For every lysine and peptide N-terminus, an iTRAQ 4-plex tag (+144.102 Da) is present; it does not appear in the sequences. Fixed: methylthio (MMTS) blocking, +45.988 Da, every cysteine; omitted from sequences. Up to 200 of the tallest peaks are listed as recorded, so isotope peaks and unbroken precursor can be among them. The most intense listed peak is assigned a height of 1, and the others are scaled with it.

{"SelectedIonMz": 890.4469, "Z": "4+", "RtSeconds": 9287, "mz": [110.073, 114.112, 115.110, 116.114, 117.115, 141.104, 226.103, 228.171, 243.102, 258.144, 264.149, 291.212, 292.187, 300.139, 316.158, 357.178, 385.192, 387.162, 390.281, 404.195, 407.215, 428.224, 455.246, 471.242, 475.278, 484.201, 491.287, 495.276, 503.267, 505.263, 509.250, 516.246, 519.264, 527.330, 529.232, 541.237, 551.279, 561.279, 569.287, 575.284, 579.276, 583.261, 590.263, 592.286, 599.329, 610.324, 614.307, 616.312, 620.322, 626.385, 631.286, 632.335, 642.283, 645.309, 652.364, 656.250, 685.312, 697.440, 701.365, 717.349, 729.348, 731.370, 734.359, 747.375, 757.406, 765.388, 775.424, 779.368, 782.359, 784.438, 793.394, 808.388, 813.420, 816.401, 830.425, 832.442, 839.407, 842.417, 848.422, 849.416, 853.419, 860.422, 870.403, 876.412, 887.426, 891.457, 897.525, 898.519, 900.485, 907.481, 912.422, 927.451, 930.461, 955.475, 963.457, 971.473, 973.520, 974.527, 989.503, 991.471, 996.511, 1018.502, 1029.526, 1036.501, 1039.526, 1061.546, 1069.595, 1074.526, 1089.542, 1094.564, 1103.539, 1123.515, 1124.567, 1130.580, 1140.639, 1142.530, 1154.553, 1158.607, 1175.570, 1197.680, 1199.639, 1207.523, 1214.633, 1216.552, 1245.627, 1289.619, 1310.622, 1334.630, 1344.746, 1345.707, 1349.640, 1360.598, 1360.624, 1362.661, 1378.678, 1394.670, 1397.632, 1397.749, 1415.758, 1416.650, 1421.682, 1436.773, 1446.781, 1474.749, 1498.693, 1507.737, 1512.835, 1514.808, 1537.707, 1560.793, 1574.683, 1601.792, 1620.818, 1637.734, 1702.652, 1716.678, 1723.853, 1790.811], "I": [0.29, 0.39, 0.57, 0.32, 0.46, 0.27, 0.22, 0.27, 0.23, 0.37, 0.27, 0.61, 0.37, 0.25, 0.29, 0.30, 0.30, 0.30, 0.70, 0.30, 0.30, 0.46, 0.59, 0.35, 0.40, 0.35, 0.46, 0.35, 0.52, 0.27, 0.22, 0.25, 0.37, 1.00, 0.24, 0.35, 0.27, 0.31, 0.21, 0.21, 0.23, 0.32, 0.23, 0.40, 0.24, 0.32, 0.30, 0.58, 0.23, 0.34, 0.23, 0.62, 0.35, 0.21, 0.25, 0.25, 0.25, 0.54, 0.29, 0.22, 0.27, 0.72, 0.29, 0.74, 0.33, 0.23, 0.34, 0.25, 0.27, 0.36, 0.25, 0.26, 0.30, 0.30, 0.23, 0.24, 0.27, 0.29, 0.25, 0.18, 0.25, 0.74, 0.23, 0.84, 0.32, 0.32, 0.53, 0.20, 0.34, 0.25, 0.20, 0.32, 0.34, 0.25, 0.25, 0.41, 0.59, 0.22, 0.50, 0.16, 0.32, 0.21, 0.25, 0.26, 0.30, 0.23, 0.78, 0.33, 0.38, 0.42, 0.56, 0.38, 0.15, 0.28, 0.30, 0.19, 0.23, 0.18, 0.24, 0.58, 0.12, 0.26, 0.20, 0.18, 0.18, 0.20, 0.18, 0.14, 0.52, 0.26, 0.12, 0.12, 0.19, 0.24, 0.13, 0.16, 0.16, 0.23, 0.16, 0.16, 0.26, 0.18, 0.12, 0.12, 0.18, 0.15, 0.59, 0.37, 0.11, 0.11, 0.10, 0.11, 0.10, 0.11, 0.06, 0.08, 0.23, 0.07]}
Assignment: M[Oxidation]NIIDEINQEQMQSVLPAFGAGDTVAVHVK (0.90)
Modifications: oxidation on M1; Molecular formula: C149[13C]6H252N40[15N]2O49S2; Calculated monoisotopic mass: 3557.8102 Da; Explained intensity: 27%; From protein: Large ribosomal subunit protein bL19 (rplS, B5EPC7); Protein positions: 1-30; Taxon: Acidithiobacillus ferrooxidans; Observed mass: 3557.758 Da
What each peak is: 527.330 y3+; 876.412 b6+; 1069.595 y9+; 747.375 b5+; 390.281 y2+; 291.212 y1+; 1512.835 y14+; 1197.680 y11+; 115.110 tag reporter; 1103.539 b8+; 697.440 y5+; 1344.746 y12+; 989.503 b7+; 117.115 tag reporter; 491.287 a3+; 971.473 b7-H2O+; 114.112 tag reporter; 519.264 b3+; 471.242 internal IIDE; 116.114 tag reporter; 1140.639 y10+; 110.073 immonium H; 264.149 a1+; 848.422 a6+; 599.329 y11++; 1397.749 y13-H2O+; 1360.624 b10+; 1415.758 y13+

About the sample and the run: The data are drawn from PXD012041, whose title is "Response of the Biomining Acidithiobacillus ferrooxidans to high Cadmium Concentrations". Source species: Acidithiobacillus ferrooxidans ATCC 53993. Experimental condition: strain: ATCC 53993; material: cells; itraq mix: control (114), adapted to 100 mM CdSO4 (115), 60 min shock in 75 mM CdSO4 (116). For digestion, trypsin was used. Mass spectrometer used: TripleTOF 5600.